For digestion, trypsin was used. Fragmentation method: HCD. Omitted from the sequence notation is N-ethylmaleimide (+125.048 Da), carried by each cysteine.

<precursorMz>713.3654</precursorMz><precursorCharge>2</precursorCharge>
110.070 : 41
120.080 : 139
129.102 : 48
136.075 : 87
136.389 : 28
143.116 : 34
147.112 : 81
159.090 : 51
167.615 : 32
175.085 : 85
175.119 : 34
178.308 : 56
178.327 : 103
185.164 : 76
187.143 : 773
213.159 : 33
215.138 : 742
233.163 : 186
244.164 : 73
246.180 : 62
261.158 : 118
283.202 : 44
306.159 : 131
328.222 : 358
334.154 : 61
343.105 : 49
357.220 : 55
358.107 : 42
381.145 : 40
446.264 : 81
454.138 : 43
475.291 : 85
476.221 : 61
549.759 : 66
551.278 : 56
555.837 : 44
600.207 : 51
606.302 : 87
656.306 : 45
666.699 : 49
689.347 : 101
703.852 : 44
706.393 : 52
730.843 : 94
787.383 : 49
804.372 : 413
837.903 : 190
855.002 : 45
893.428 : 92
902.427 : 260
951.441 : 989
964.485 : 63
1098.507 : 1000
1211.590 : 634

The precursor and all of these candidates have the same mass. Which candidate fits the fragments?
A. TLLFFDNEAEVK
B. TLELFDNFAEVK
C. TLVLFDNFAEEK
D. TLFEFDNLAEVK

The answer is A.

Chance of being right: 0.99
Fragment ions: 120.080 [imm F]; 129.102 [y1-H2O]; 147.112 [y1]; 187.143 [a2]; 215.138 [b2]; 233.163 [internal LF-CO]; 246.180 [y2]; 261.158 [internal LF]; 328.222 [b3]; 446.264 [y4]; 475.291 [b4]; 476.221 [y8(2+)]; 549.759 [y9(2+)]; 606.302 [y10(2+)]; 689.347 [y6]; 804.372 [y7]; 951.441 [y8]; 1098.507 [y9]; 1211.590 [y10]